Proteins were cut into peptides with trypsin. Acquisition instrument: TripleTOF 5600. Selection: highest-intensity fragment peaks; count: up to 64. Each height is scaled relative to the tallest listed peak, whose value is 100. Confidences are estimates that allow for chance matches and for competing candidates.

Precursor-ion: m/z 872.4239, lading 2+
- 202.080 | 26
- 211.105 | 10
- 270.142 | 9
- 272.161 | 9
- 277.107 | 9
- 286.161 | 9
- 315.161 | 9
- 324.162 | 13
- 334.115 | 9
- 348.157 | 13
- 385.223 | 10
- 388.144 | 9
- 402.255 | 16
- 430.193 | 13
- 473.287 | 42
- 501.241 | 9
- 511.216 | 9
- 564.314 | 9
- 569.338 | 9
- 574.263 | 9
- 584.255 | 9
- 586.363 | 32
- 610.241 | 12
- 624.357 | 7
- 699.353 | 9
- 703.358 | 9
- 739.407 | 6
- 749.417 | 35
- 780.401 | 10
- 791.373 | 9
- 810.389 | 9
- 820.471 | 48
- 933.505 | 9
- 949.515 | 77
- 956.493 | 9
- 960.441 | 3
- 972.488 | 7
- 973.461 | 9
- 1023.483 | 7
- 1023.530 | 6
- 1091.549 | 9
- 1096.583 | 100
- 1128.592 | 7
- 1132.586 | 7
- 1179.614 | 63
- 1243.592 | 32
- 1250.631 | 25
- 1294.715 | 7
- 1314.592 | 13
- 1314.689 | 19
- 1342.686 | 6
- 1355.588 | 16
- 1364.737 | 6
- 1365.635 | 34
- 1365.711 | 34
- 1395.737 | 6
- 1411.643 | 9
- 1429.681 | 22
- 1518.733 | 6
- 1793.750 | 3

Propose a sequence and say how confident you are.
1. SNIDAM(ox)FEAYIANLR, 99%

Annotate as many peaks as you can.
1096.583 [y9] | 949.515 [y8] | 1179.614 [y10-CH4SO] | 820.471 [y7] | 473.287 [y4] | 749.417 [y6] | 1243.592 [y10] | 586.363 [y5] | 202.080 [b2] | 1429.681 [y12] | 430.193 [b4] | 348.157 [int. FEA] | 385.223 [y3-NH3] | 315.161 [b3] | 511.216 [int. FEAY] | 569.338 [y5-NH3] | 1411.643 [y12-H2O]

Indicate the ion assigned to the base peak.
m/z 1096.583 = y9; the last 9 residues (FEAYIANLR), charge 1+.

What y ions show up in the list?
y4, y5, y6, y7, y8, y9, y10 and y12.

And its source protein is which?
Keratin 8 (A0A8C2IJM2), residues 614 to 628; it is shared, with other genes numbering 24.

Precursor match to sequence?
The theoretical m/z is 872.4222, which gives an error of +2.0 ppm.